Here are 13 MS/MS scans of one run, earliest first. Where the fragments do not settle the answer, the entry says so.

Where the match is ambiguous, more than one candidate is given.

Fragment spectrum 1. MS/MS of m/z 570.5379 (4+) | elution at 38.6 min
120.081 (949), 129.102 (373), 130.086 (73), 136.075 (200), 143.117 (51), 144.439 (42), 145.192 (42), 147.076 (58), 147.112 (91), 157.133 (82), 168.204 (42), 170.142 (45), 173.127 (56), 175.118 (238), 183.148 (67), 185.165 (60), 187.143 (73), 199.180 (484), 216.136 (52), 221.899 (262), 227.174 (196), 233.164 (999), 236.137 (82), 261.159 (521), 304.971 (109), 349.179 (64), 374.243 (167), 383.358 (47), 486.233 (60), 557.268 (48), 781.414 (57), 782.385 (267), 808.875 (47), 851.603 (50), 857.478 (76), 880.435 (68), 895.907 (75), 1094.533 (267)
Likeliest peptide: FILISSGGPSSHPSQPQAHSSR isolated at M+2 (0.90)
Formula: C98H153N31O32 | Protein match: Forkhead box protein M1 (Foxm1, O08696) | Taxon: Mus musculus
Explained peaks:
175.118,y1 +R
349.179,y3 +SS
486.233,y4 +H
557.268,y5 +A
782.385,y7 +PQ
1094.533,y10 +PSQ
808.875,y16++
895.907,y18++ +SS
261.159,b2 +FI
374.243,b3 +L
233.164,a2
199.180,int(IL-CO)
227.174,int(IL)
120.081,imm. F

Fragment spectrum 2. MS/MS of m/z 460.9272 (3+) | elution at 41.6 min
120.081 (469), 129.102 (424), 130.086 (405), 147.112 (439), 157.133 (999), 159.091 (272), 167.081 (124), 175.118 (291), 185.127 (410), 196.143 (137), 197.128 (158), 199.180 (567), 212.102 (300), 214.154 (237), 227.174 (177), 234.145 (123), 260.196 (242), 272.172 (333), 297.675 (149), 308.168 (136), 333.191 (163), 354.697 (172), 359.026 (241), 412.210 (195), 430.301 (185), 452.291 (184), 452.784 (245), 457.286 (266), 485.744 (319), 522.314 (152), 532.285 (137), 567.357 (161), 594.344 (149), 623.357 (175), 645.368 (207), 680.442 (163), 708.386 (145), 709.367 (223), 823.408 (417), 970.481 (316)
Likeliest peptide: AILIFN[+0.9840]NHGKPR (0.90); or AILIFNN[+0.9840]HGKPR (0.05)
Formula: C63H101N19O16 | Protein match: AP-3 complex subunit sigma-1 (Ap3s1, Q9DCR2) | Taxon: Mus musculus
Explained peaks, assuming the first:
175.118,y1 +R
272.172,y2 +P
457.286,y4 +GK
594.344,y5 +H
297.675,y5++
708.386,y6 +N
354.697,y6++
823.408,y7 +N[+0.9840]
412.210,y7++
970.481,y8 +F
485.744,y8++
185.127,b2 +AI
157.133,a2
199.180,int(IL-CO)
227.174,int(IL)
120.081,imm. F

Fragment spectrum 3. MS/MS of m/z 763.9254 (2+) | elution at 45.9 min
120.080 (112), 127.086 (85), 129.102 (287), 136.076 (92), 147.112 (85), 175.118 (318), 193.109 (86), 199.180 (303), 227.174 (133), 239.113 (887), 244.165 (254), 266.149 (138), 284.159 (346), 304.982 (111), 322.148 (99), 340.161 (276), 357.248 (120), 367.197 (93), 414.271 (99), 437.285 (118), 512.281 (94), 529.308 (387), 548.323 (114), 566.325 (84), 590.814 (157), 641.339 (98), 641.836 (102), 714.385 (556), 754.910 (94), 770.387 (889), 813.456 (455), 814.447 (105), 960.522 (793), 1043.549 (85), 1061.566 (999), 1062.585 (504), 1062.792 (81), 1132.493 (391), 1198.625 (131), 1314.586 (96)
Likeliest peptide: LLTHTFVGQPGLSR isolated at M+1 (0.99)
Formula: C69H112N20O19 | Protein match: Mitogen-activated protein kinase kinase kinase kinase 5 (Map4k5, Q8BPM2) | Taxon: Mus musculus
Explained peaks:
175.118,y1 +R
529.308,y5
714.385,y7 +GQ
813.456,y8 +V
960.522,y9 +F
1061.566,y10 +T
1198.625,y11 +H
227.174,b2 +LL
566.325,b5 +THT
512.281,y5-NH3
1043.549,y10-H2O
590.814,y11-H2O++
641.339,y12-H2O++
548.323,b5-H2O
199.180,a2
754.910,precursor-NH3++
239.113,int(TH)
322.148,int(THT-H2O)
340.161,int(THT)
120.080,imm. F
641.836,y12-H2O++ isotope

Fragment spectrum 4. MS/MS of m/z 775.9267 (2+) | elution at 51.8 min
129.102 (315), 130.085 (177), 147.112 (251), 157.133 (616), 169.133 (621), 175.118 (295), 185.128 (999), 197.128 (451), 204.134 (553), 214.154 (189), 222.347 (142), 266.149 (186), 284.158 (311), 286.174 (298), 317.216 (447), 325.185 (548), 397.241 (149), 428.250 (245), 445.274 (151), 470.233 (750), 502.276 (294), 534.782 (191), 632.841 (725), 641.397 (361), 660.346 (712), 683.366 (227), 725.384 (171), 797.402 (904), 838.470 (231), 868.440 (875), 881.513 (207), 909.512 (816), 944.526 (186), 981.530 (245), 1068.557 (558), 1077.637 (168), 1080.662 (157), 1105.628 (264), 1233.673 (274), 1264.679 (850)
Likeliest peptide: ALTPVSIAHGTPVMR isolated at M+1 (0.99)
Formula: C68H116N20O19S | Protein match: ETS-related transcription factor Elf-2 (Elf2, Q9JHC9) | Taxon: Mus musculus
Explained peaks:
175.118,y1 +R
502.276,y4 +PVM
660.346,y6 +GT
797.402,y7 +H
868.440,y8 +A
981.530,y9 +I
1068.557,y10 +S
534.782,y10++
1264.679,y12 +PV
632.841,y12++
683.366,y13++ +T
185.128,b2 +AL
286.174,b3 +T
157.133,a2
169.133,int(PV-CO)
197.128,int(PV)
266.149,int(PVS-H2O)
284.158,int(PVS)
397.241,int(PVSI)

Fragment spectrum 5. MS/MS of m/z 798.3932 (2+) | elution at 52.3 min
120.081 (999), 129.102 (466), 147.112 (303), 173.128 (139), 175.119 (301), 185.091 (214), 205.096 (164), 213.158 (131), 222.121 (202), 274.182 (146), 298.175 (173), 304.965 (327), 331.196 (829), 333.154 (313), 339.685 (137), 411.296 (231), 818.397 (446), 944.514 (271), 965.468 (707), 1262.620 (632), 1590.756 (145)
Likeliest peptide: FGQPSLFGQNSTPSK isolated at M+1 (0.90)
Formula: C71H107N19O23 | Protein match: Germinal-center associated nuclear protein (Mcm3ap, Q9WUU9) | Taxon: Mus musculus
Explained peaks:
147.112,y1 +K
331.196,y3 +PS
818.397,y8
965.468,y9 +F
1262.620,y12 +PSL
205.096,b2 +FG
333.154,b3 +Q
129.102,y1-H2O
185.091,int(PS)
298.175,int(PSL)
120.081,imm. F

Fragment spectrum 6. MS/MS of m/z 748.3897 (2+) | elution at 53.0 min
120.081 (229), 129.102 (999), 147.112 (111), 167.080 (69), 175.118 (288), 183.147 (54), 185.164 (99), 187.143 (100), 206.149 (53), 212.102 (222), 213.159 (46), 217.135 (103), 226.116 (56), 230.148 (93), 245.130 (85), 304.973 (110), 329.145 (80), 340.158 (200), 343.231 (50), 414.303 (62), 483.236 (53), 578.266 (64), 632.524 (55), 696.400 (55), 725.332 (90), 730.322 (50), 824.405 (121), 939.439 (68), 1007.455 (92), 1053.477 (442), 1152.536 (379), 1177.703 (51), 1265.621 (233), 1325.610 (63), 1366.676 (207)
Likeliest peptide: KTIVNDVFQGSMR isolated at M+1 (0.99)
Formula: C64H107N19O20S | Protein match: Ubiquitin carboxyl-terminal hydrolase 39 (Usp39, Q3TIX9) | Taxon: Mus musculus
Explained peaks:
175.118,y1 +R
578.266,y5
725.332,y6 +F
824.405,y7 +V
939.439,y8 +D
1053.477,y9 +N
1152.536,y10 +V
1265.621,y11 +I
1366.676,y12 +T
230.148,b2 +KT
343.231,b3 +I
185.164,int(IV-CO)
213.159,int(IV)
329.145,int(VND)
120.081,imm. F

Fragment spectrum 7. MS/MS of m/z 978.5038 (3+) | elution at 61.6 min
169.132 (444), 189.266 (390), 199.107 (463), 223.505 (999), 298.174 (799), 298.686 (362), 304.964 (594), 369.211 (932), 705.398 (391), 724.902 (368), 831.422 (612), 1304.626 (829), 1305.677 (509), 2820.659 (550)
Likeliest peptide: TPVAPGPPSHFSPNKLPTFGAPGQSLDSK isolated at M+2 (0.60)
Explained peaks:
831.422,y8
1304.626,y13
199.107,b2 +TP
298.174,b3 +V
369.211,b4 +A

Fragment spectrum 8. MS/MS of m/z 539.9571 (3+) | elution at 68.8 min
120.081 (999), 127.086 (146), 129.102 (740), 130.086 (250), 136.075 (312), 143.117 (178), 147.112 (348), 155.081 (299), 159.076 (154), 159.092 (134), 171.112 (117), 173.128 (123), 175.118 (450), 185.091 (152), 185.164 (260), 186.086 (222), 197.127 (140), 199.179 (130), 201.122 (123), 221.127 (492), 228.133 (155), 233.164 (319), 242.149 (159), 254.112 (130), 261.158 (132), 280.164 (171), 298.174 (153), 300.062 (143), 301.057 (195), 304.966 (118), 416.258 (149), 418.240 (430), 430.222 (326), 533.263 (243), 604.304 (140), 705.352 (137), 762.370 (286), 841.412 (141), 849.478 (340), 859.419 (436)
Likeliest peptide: FLSPSLLPGTADGVSR isolated at M+1 (0.99)
Formula: C72H117N19O23 | Protein match: Meiosis 1 arrest protein (M1ap, Q9Z0E1) | Taxon: Mus musculus
Explained peaks:
175.118,y1 +R
418.240,y4 +GVS
533.263,y5 +D
604.304,y6 +A
705.352,y7 +T
762.370,y8 +G
859.419,y9 +P
261.158,b2 +FL
841.412,y9-H2O
233.164,a2
127.086,int(PG-CO)
155.081,int(PG)
159.076,int(GT)
173.128,int(LS-CO)
185.091,int(SP)
201.122,int(LS)
280.164,int(LSP-H2O)
298.174,int(LSP)
120.081,imm. F

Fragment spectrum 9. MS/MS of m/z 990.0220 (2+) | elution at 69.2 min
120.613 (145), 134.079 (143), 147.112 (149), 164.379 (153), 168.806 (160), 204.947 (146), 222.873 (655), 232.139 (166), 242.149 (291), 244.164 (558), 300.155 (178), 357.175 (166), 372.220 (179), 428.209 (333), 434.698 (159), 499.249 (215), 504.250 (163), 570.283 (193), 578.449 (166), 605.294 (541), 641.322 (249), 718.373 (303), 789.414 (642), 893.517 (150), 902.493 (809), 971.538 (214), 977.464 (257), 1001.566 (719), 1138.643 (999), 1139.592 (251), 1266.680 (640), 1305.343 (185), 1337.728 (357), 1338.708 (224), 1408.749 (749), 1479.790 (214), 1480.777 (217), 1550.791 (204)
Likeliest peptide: ADLQAAAAQHVLALTGAGSGR isolated at M+1 (0.99)
Formula: C83H140N28O28 | Protein match: Protein HGH1 homolog (Hgh1, Q8C3I8) | Taxon: Mus musculus
Explained peaks:
232.139,y2 +GR
504.250,y6
605.294,y7 +T
718.373,y8 +L
789.414,y9 +A
902.493,y10 +L
1001.566,y11 +V
1138.643,y12 +H
1266.680,y13 +Q
1337.728,y14 +A
1408.749,y15 +A
1479.790,y16 +A
300.155,b3 +ADL
428.209,b4 +Q
499.249,b5 +A
570.283,b6 +A
641.322,b7 +A
977.464,b10 +AQH
242.149,int(LQ)
357.175,int(DLQ)

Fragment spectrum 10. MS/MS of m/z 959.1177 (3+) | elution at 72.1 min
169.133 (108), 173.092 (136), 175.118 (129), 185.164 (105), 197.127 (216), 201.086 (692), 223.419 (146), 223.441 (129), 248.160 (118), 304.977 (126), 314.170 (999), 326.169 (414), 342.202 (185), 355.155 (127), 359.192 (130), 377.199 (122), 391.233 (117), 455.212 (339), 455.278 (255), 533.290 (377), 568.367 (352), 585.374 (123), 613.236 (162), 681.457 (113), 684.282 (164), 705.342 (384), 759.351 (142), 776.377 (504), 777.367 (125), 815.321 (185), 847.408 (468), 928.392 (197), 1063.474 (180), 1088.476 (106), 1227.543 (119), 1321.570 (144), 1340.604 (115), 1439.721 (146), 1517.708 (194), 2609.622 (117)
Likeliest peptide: AELVPEQEEAM[+15.9949]LPVEESEAAGDGVETK isolated at M+2 (0.85)
Formula: C120H193N29O50S | Protein match: Nuclear autoantigenic sperm protein (Nasp, Q99MD9) | Taxon: Mus musculus
Explained peaks:
248.160,y2 +TK
377.199,y3 +E
533.290,y5 +GV
705.342,y7 +GD
776.377,y8 +A
847.408,y9 +A
1063.474,y11 +SE
1321.570,y13 +EE
1517.708,y15 +PV
759.351,y15++
201.086,b2 +AE
314.170,b3 +L
359.192,y3-H2O
173.092,a2
169.133,int(VP-CO)
197.127,int(VP)
326.169,int(VPE)
342.202,int(ELV)
455.212,int(PVEE)
684.282,int(PEQEEA)

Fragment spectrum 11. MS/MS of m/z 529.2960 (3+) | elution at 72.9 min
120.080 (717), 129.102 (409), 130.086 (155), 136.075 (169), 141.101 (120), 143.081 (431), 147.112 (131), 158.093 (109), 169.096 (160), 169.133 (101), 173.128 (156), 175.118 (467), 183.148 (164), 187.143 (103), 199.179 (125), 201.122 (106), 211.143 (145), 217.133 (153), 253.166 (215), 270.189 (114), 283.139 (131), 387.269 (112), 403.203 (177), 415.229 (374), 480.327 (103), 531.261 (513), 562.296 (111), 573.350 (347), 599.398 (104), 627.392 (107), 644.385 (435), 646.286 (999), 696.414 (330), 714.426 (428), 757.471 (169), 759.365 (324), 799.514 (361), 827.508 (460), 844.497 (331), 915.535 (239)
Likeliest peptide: LRPLFSLLN[+0.9840]QNNR (0.99)
Formula: C70H116N22O20 | Protein match: 26S proteasome non-ATPase regulatory subunit 5 (Psmd5, Q8BJY1) | Taxon: Mus musculus
Explained peaks:
175.118,y1 +R
403.203,y3 +NN
531.261,y4 +Q
646.286,y5 +N[+0.9840]
759.365,y6 +L
270.189,b2 +LR
480.327,b4 +PL
627.392,b5 +F
714.426,b6 +S
827.508,b7 +L
158.093,y1-NH3
253.166,b2-NH3
696.414,b6-H2O
599.398,a5
799.514,a7
173.128,int(SL-CO)
183.148,int(PL-CO)
201.122,int(SL)
211.143,int(PL)
120.080,imm. F

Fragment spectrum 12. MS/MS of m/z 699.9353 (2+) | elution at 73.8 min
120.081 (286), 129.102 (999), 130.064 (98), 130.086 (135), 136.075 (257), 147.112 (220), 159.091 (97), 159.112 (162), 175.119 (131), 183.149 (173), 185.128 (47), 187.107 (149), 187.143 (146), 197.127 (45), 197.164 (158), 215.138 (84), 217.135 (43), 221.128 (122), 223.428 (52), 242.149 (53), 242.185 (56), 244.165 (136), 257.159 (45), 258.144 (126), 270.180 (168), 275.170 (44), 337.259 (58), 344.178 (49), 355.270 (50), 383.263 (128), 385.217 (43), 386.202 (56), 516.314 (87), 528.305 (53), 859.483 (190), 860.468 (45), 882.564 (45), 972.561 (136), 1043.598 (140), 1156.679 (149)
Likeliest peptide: KLLAITELLQQK isolated at M+1 (0.99)
Formula: C64H116N16O18 | Protein match: Ras GTPase-activating protein 1 (Rasa1, E9PYG6) | Taxon: Mus musculus
Explained peaks:
147.112,y1 +K
275.170,y2 +Q
516.314,y4 +LQ
859.483,y7 +TEL
972.561,y8 +I
1043.598,y9 +A
1156.679,y10 +L
242.185,b2 +KL
355.270,b3 +L
882.564,b8
129.102,y1-H2O
130.086,y1-NH3
257.159,y2-H2O
258.144,y2-NH3
385.217,y3-H2O
386.202,y3-NH3
337.259,b3-H2O
344.178,int(ITE)

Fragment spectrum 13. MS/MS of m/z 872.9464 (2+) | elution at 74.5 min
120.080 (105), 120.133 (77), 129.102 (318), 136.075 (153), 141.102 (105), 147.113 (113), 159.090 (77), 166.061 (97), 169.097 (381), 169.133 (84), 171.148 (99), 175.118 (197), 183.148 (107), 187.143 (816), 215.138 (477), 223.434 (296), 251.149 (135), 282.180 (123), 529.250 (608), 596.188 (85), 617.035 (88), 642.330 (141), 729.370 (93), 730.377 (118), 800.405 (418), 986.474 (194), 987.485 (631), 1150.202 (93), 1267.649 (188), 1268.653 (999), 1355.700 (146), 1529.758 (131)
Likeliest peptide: TLSSSPALWASIPC[+57.0215]PR isolated at M+2 (0.99)
Formula: C77H123N21O23S | Protein match: N-glycosylase/DNA lyase (Ogg1, O08760) | Taxon: Mus musculus
Explained peaks:
175.118,y1 +R
529.250,y4 +PC[+57.0215]P
642.330,y5 +I
729.370,y6 +S
800.405,y7 +A
986.474,y8 +W
1267.649,y11 +PAL
215.138,b2 +TL
187.143,a2
141.102,int(PA-CO)
169.097,int(PA)
282.180,int(PAL)
159.090,imm. W
730.377,y6 isotope
987.485,y8 isotope
1268.653,y11 isotope

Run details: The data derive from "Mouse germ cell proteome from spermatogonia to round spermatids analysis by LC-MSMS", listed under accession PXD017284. The sample derives from Mus musculus. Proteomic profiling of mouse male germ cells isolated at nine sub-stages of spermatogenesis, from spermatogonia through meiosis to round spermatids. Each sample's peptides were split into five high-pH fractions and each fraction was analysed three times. Recorded for this sample: material: male germ cells; fraction: fraction 5. Enzymatic digestion was performed using trypsin. The instrument in this experiment was Q Exactive HF; ions were fragmented by HCD.